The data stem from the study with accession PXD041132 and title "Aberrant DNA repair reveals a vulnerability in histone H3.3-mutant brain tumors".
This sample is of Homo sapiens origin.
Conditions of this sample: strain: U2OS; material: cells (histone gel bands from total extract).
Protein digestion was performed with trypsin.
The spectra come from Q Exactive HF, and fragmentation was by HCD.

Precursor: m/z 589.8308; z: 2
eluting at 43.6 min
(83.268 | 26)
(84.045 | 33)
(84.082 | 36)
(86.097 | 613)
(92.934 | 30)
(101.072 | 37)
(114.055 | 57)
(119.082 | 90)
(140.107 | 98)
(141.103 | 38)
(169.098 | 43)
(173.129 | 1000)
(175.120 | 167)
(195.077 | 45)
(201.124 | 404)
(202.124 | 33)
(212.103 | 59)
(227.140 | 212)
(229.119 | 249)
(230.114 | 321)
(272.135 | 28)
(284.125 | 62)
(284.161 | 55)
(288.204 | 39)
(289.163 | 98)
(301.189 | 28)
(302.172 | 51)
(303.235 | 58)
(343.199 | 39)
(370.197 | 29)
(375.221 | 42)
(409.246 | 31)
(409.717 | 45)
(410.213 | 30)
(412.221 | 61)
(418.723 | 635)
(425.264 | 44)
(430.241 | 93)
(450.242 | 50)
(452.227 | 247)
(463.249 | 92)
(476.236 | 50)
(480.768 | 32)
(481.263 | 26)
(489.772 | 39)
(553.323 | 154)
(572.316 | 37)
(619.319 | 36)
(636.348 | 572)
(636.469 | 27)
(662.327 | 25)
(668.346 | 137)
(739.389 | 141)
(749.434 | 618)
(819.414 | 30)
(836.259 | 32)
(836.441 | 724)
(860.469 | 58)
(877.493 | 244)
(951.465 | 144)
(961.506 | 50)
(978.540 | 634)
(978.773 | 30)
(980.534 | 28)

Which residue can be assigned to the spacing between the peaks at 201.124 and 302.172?
Gap: 101.048 | Match: threonine (T) | Residue mass: 101.048

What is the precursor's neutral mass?
Mass (neutral) 1177.647 Da, computed as (m/z − 1.00728) × 2.

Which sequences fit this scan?
SITQIK(+56.03)YNR
Estimated probability: 90%

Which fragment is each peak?
175.120 (y1), 289.163 (y2), 452.227 (y3), 636.348 (y4), 749.434 (y5), 375.221 (y5++), 877.493 (y6), 978.540 (y7), 489.772 (y7++), 201.124 (b2), 302.172 (b3), 272.135 (y2-NH3), 619.319 (y4-NH3), 860.469 (y6-NH3), 961.506 (y7-NH3), 480.768 (y7-H2O++), 481.263 (y7-NH3++), 284.161 (b3-H2O), 412.221 (b4-H2O), 173.129 (a2), 212.103 (TQ-H2O internal), 230.114 (TQ internal), 343.199 (ITQ internal), 84.045 (Q-NH3 immonium), 86.097 (L/I immonium), 101.072 (Q immonium)

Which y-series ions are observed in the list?
y1, y2, y3, y4, y5, y6 and y7.

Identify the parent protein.
Eukaryotic translation initiation factor 3 subunit I (EIF3I, Q13347), residues 12 to 20.

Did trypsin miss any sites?
No, none.